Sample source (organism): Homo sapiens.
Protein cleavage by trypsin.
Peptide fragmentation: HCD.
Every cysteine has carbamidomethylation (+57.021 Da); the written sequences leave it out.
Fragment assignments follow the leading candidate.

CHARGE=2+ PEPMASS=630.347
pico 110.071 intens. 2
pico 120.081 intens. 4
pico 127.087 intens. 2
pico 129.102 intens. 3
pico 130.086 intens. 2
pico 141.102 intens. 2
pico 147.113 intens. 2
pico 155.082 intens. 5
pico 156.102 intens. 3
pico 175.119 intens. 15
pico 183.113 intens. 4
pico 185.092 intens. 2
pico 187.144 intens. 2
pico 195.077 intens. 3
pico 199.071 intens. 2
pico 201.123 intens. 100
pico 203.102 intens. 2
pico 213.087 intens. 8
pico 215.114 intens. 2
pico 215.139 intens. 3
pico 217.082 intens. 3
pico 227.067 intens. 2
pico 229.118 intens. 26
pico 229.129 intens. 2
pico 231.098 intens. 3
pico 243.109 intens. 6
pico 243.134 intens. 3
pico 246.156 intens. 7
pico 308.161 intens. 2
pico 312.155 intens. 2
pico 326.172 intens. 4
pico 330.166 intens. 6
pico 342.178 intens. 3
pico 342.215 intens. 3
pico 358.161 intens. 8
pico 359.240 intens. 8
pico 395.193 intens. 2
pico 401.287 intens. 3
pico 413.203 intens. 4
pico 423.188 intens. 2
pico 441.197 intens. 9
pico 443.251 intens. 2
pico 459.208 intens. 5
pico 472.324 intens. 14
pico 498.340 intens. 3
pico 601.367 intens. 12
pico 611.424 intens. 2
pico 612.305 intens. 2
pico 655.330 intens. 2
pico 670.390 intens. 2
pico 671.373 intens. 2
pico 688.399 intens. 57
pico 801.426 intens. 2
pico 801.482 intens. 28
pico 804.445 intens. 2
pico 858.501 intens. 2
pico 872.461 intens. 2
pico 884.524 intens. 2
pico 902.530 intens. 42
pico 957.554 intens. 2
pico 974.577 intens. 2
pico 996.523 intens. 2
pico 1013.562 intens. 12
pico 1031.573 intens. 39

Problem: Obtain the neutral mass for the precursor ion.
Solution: 1258.679 Da, from (m/z − 1.00728) × 2.

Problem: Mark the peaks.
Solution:
175.119 y1 +R
246.156 y2 +A
359.240 y3 +L
472.324 y4 +L
601.367 y5 +E
688.399 y6 +S
801.482 y7 +L
902.530 y8 +T
1031.573 y9 +E
229.118 b2 +DI
358.161 b3 +E
459.208 b4 +T
229.129 y2-NH3
342.215 y3-NH3
670.390 y6-H2O
671.373 y6-NH3
884.524 y8-H2O
443.251 y8-NH3++
1013.562 y9-H2O
441.197 b4-H2O
996.523 b9-H2O
201.123 a2
330.166 a3
187.144 int. TL-CO
199.071 int. SE-H2O
203.102 int. ET-CO
213.087 int. ET-H2O
215.139 int. TL
217.082 int. SE
231.098 int. ET
243.134 int. IE

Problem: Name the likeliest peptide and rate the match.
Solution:
1. DIETLSELLAR: 99%

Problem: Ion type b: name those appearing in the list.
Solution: b2, b3 and b4.

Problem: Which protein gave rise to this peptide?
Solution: Laminin subunit gamma-3 (LAMC3, Q9Y6N6), residues 1481 to 1491.